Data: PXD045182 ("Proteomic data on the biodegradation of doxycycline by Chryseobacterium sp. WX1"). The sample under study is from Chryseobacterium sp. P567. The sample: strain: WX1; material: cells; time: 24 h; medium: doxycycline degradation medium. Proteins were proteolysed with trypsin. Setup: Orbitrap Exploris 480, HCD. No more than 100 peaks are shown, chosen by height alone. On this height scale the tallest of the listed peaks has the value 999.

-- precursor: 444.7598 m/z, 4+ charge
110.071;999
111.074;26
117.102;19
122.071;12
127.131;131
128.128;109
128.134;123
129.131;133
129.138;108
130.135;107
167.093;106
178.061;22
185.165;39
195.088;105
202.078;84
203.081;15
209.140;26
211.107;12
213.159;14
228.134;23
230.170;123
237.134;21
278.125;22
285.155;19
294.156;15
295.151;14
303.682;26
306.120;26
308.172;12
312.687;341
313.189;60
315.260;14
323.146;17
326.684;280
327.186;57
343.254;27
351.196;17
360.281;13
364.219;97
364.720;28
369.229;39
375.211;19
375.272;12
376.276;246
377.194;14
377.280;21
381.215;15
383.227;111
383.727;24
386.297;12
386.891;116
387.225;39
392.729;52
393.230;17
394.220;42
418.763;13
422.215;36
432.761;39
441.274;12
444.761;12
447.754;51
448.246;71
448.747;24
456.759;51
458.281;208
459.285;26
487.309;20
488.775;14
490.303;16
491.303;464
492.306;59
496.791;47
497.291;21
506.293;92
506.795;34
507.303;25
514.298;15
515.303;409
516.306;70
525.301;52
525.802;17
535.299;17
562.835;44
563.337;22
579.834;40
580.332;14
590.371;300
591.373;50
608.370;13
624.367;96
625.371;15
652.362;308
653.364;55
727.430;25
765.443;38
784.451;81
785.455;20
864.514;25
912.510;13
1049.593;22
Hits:
  [TMT6plex]-LDGHIVQGHVDK[TMT6plex]: 99%
Monoisotopic mass: 1775.0096 Da | Mass error: +0.3 ppm | Residues the ladder does not order: none
Assigned peaks:
imm H	110.071
imm H 13C	111.074
reporter	127.131
reporter	128.128
reporter	128.134
reporter	129.131
reporter	129.138
reporter	130.135
internal GH-CO	167.093
internal IV-CO	185.165
internal GH	195.088
internal HV-CO	209.140
internal IV	213.159
internal VQ	228.134
intact tag	230.170
internal HV	237.134
internal VQG	285.155
internal GHV	294.156
internal GHI	308.172
a1	315.260
internal QGH	323.146
b4 2+	326.684
b4 2+ 13C	327.186
b1	343.254
y4 2+	364.219
y4 2+ 13C	364.720
y1	376.276
y1 13C	377.280
b5 2+	383.227
b5 2+ 13C	383.727
y5 2+	392.729
y5 2+ 13C	393.230
internal VQGH	422.215
b6 2+	432.761
parent 4+	444.761
y6-H2O 2+	447.754
y6-NH3 2+	448.246
y6-NH3 2+ 13C	448.747
y6 2+	456.759
b2	458.281
b2 13C	459.285
a3	487.309
y2	491.303
y2 13C	492.306
b7 2+	496.791
b7 2+ 13C	497.291
y7 2+	506.293
y7 2+ 13C	506.795
b3	515.303
b3 13C	516.306
b8 2+	525.301
b8 2+ 13C	525.802
y8 2+	562.835
y8 2+ 13C	563.337
y3	590.371
y3 13C	591.373
a4	624.367
a4 13C	625.371
b4	652.362
b4 13C	653.364
y4	727.430
b5	765.443
y5	784.451
y5 13C	785.455
b6	864.514
y6	912.510
b8	1049.593